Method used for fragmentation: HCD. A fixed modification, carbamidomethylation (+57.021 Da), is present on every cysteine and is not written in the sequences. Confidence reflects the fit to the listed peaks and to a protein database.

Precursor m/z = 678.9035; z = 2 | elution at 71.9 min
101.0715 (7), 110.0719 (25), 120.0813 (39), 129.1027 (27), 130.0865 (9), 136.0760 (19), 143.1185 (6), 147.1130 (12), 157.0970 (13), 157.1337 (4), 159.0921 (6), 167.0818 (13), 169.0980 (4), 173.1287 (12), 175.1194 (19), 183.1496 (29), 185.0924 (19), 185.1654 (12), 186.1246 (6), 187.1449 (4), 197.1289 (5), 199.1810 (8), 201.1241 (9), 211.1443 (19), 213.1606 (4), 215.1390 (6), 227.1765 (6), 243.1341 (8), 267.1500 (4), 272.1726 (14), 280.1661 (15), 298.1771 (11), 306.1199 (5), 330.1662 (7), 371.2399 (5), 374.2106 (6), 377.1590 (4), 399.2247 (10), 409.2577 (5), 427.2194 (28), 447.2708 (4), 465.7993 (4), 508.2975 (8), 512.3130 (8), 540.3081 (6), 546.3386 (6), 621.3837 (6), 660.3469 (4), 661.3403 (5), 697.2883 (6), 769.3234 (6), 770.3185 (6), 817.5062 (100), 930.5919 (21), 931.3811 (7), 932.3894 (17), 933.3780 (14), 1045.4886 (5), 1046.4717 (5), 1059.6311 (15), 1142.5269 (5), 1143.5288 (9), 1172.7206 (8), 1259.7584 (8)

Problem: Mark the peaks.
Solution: 175.1194 y1 +R, 272.1726 y2 +P, 371.2399 y3 +V, 508.2975 y4 +H, 621.3837 y5 +L, 817.5062 y7 +PV, 409.2577 y7^2, 930.5919 y8 +L, 465.7993 y8^2, 1059.6311 y9 +E, 1172.7206 y10 +L, 1259.7584 y11 +S, 185.0924 b2 +PS, 298.1771 b3 +L, 427.2194 b4 +E, 540.3081 b5 +L, 167.0818 b2-18, 280.1661 b3-18, 157.0970 a2, 399.2247 a4, 512.3130 a5, 173.1287 int. SL-28, 183.1496 int. LP-28, 185.1654 int. VL-28, 197.1289 int. PV, 201.1241 int. SL, 211.1443 int. LP, 213.1606 int. VL, 215.1390 int. LE-28, 243.1341 int. LE, 330.1662 int. SLE, 447.2708 int. PVLH, 546.3386 int. PVLHV, 110.0719 imm(H)

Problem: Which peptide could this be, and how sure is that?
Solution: PSLELPVLHVPR
Conf.: 99%

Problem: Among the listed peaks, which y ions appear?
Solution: y1, y2, y3, y4, y5, y7, y8, y9, y10 and y11.

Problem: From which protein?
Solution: Apolipoprotein B-100 (APOB, P04114), residues 3300 to 3311.

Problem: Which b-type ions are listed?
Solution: b2, b3, b4 and b5.